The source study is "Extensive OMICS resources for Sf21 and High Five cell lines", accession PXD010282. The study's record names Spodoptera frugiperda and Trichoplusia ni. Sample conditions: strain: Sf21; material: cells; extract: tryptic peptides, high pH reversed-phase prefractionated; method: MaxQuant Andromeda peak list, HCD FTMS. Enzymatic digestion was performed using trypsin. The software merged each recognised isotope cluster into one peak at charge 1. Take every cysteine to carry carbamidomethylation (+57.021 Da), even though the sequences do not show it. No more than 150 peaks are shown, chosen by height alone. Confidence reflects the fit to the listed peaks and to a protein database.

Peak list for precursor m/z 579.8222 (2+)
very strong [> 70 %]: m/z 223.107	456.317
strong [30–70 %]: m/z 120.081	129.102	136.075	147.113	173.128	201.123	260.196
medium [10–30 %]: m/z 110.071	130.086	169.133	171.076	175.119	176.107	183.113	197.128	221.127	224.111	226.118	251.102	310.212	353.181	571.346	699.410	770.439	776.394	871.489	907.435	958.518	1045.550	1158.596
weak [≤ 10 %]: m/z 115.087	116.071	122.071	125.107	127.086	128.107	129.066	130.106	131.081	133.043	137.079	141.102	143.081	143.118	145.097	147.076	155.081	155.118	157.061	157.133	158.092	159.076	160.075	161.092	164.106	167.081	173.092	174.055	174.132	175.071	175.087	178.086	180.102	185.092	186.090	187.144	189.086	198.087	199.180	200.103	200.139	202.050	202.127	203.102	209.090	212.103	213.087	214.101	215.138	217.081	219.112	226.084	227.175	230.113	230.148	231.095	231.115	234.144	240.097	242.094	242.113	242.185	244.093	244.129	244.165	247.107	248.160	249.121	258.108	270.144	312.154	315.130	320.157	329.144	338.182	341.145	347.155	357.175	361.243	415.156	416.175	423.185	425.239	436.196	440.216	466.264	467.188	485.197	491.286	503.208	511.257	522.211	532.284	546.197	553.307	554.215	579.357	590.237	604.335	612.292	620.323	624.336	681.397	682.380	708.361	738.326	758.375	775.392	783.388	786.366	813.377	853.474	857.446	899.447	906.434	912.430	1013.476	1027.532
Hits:
* ISSTAQDPVLK, 99%
Modifications: none
Chemical formula: C50H87N13O18
Theoretical neutral mass: 1157.6292 Da
Share of listed intensity explained: 40%
Backbone bonds with an ion: 8 of 10
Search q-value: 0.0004
Protein: Cytochrome c oxidase assembly factor 3 (LOC118272340, A0A2H1VZG7)
Stretches of unproven order: A5-Q6, P8-V9
Identified fragments: 147.113 y1, 260.196 y2, 456.317 y4, 571.346 y5, 770.439 y7, 871.489 y8, 958.518 y9, 1045.550 y10, 201.123 b2, 899.447 b9, 129.102 y1-18, 130.086 y1-17, 242.185 y2-18, 681.397 y6-18, 682.380 y6-17, 853.474 y8-18, 1027.532 y10-18, 183.113 b2-18, 270.144 b3-18, 173.128 a2, 310.212 PVL internal, 312.154 DPV internal, 315.130 AQD internal, 341.145 QDP internal, 347.155 SSTA internal, 416.175 TAQD internal, 425.239 DPVL internal, 440.216 QDPV internal, 130.106 y1-18 isotope, 174.132 a2 isotope, 202.127 b2 isotope